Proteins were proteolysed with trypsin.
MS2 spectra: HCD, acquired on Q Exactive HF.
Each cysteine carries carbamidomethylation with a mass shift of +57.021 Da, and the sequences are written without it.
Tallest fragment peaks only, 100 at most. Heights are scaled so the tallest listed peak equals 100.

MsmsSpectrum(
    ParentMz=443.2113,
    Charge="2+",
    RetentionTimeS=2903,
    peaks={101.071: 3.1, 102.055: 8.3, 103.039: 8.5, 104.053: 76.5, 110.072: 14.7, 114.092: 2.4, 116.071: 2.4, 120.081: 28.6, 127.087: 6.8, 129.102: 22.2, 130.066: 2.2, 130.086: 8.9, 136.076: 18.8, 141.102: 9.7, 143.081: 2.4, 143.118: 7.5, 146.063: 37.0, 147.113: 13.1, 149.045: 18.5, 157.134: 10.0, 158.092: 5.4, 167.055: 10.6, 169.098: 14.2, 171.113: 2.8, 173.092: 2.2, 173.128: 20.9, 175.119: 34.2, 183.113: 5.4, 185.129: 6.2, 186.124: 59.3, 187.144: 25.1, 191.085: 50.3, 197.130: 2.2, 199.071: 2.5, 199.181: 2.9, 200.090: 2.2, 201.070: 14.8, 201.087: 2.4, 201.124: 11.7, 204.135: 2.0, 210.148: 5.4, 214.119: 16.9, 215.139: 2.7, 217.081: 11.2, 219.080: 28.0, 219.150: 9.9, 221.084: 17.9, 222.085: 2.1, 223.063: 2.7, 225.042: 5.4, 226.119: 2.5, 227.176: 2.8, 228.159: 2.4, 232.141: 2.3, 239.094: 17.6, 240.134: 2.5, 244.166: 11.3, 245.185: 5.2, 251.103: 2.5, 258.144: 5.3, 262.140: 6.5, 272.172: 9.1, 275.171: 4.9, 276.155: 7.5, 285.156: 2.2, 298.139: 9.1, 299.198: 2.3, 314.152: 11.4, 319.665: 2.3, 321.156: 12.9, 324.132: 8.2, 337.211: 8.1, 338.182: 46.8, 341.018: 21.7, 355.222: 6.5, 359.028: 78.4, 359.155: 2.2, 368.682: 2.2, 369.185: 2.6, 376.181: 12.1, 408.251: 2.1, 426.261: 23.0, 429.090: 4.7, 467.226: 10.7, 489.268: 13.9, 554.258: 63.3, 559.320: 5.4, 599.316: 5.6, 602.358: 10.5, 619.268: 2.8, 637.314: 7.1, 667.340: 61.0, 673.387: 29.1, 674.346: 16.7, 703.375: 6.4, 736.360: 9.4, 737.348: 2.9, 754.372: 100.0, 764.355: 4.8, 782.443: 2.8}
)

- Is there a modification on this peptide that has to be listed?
  Negative.

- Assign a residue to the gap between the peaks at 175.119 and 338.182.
  Gap of 163.063 observed, consistent with residue mass 163.063 for tyrosine (Y).

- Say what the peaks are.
  102.055 [imm. E]; 104.053 [imm. M]; 136.076 [imm. Y]; 158.092 [y1-17]; 175.119 [y1]; 191.085 [a2]; 201.070 [b2-18]; 219.080 [b2]; 314.152 [b3-18]; 321.156 [y2-17]; 338.182 [y2]; 368.682 [y6-18^2+]; 467.226 [y3]; 554.258 [y4]; 667.340 [y5]; 736.360 [y6-18]; 737.348 [y6-17]; 754.372 [y6]

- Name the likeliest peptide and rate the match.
  * MSLSEYR | high, 99%

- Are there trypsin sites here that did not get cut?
  Zero.

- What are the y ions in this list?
  y1, y2, y3, y4, y5 and y6.

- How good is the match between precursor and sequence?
  Error +2.1 ppm vs. calculated m/z 443.2104.